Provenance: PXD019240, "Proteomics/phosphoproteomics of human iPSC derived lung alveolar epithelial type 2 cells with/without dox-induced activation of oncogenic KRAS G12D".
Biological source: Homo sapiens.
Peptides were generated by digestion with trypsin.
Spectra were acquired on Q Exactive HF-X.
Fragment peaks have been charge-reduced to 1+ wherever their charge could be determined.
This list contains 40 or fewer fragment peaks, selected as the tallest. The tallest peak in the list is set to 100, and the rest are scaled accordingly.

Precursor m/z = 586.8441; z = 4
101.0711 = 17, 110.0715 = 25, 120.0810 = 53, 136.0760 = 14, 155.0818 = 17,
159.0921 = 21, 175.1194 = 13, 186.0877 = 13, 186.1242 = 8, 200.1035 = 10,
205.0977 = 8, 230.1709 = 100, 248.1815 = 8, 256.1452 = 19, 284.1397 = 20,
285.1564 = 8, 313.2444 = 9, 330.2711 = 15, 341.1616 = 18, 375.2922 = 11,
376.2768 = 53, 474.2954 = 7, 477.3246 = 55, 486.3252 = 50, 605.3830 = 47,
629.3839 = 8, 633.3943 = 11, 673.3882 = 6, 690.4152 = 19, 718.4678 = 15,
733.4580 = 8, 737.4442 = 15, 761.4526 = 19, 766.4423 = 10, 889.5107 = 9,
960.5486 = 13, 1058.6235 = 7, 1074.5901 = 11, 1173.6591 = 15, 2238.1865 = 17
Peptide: K[TMT6plex]QFGAQANVIGPWIQTK[TMT6plex]
Conf.: very high
Calculated mass: 2343.3469 Da; Matched intensity: 82%; Bonds covered: 13 of 16; Protein match: Alpha-actinin-1 (ACTN1, P12814); Residues: 633-649
Peaks accounted for:
whole tag: 230.1709
y2: 477.3246
y1: 376.2768
F immonium: 120.0810
b2: 486.3252
y3: 605.3830
W immonium: 159.0921
PW internal: 284.1397
PW-CO internal: 256.1452
b4: 690.4152
b5: 761.4526
GPW internal: 341.1616
Q immonium: 101.0711
GP internal: 155.0818
b9: 1173.6591
a1: 330.2711
y4: 718.4678
b7: 960.5486
AN internal: 186.0877
b3: 633.3943
b8: 1074.5901
AQ internal: 200.1035
b6: 889.5107
ANV internal: 285.1564
a5: 733.4580
FG internal: 205.0977
y7: 1058.6235
b4-NH3: 673.3882